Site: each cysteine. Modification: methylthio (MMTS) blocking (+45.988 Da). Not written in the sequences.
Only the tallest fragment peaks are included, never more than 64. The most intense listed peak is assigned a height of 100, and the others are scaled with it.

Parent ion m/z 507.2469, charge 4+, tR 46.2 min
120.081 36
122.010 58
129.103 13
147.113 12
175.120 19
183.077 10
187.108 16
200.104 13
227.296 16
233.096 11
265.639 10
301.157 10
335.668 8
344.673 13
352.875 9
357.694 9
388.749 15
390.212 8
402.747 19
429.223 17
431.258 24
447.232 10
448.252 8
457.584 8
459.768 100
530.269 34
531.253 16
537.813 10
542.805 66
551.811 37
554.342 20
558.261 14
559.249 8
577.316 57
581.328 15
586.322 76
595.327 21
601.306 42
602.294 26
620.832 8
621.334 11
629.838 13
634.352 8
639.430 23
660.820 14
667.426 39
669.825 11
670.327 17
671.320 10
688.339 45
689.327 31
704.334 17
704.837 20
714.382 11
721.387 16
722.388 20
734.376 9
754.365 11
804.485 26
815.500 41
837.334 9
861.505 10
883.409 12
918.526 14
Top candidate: RVLGQLHGGPSSCSAT[Dehydrated]GTNR 75% or RVLGQLHGGPSSCSATGT[Dehydrated]NR 10%
Too few site-determining ions to place the modification firmly.
Species: Achromobacter lyticus; Measured neutral mass: 2024.958 Da
Fragment matches under the best match:
175.120: y1 +R
390.212: y3 +TN
447.232: y4 +G
530.269: y5 +T[Dehydrated]
265.639: y5²⁺
601.306: y6 +A
301.157: y6²⁺
688.339: y7 +S
344.673: y7²⁺
837.334: y8 +C
554.342: b5
667.426: b6 +L
804.485: b7 +H
402.747: b7²⁺
861.505: b8 +G
431.258: b8²⁺
918.526: b9 +G
459.768: b9²⁺
551.811: b11²⁺ +PS
595.327: b12²⁺ +S
669.825: b13²⁺ +C
429.223: y4-H2O
670.327: y7-H2O
335.668: y7-H2O²⁺
120.081: b2-NH3²⁺
542.805: b11-H2O²⁺
586.322: b12-H2O²⁺
660.820: b13-H2O²⁺
704.334: b14-H2O²⁺
639.430: a6
704.837: b14-H2O²⁺ isotope

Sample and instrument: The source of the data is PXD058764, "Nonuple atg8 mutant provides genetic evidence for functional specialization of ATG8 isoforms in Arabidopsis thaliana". Organism: Arabidopsis thaliana. Sample details: strain: Col-0; material: seedlings, 7-day-old; extract: streptavidin pull-down of biotinylated proteins, on-bead trypsin digest. Peptides were produced with trypsin as the protease. The peptide ions were fragmented by HCD; the mass spectrometer was Orbitrap Exploris 480.